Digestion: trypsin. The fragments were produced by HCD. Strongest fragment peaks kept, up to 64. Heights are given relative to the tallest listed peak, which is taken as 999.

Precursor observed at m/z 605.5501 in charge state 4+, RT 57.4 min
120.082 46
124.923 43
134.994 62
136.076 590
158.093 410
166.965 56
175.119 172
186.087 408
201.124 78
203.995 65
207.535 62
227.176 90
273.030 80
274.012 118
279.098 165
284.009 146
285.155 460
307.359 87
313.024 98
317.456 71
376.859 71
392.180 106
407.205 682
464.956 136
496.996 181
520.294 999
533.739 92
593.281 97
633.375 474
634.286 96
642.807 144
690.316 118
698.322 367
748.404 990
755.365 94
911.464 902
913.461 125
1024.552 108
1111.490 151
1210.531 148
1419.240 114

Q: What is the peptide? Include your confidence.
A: NAVNDAGFHLNNQLYDIITMR - 99%

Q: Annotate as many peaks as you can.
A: 120.08 is immonium F, 136.08 is immonium Y, 158.09 is a2, 175.12 is y1, 186.09 is b2, 227.18 is internal II, 279.10 is internal YD, 285.16 is b3, 392.18 is internal LYD, 407.21 is y3, 520.29 is y4, 633.38 is y5, 634.29 is b12++, 698.32 is b13++, 748.40 is y6, 911.46 is y7, 1024.55 is y8